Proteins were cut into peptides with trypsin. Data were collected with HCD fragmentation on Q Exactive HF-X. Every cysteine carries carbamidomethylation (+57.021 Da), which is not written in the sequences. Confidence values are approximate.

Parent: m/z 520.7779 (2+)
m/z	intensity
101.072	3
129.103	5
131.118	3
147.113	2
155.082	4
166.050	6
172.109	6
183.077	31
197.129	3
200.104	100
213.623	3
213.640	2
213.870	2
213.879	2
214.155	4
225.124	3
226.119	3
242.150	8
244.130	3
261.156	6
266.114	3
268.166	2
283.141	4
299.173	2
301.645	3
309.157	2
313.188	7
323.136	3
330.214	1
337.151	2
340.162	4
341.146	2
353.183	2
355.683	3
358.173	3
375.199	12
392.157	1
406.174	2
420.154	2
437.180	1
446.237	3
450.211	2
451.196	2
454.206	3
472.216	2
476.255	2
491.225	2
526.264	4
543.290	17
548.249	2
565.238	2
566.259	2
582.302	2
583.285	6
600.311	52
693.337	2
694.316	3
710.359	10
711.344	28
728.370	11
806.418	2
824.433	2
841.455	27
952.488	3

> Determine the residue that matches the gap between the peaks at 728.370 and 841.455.
Difference 113.085, in line with leucine or isoleucine (L/I) (residue mass 113.084).

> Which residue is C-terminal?
Lysine (K).

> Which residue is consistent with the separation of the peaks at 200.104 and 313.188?
The distance between the peaks is 113.084, which fits the residue mass of leucine or isoleucine (L/I), 113.084.

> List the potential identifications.
#1 AQIQGPANNK - secure

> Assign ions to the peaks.
200.104 (b2), 600.311 (y6), 183.077 (b2-NH3), 711.344 (y7-NH3), 841.455 (y8), 543.290 (y5), 375.199 (y3), 728.370 (y7), 242.150 (internal QI), 313.188 (b3), 261.156 (y2), 172.109 (a2), 583.285 (y6-NH3), 129.103 (y1-H2O), 340.162 (internal GPAN), 155.082 (internal GP), 526.264 (y5-NH3), 214.155 (internal QI-CO), 283.141 (internal QGP), 952.488 (y9-NH3), 101.072 (imm(Q)), 226.119 (internal GPA), 446.237 (y4), 358.173 (y3-NH3), 244.130 (y2-NH3), 824.433 (y8-NH3), 299.173 (internal IQG), 147.113 (y1)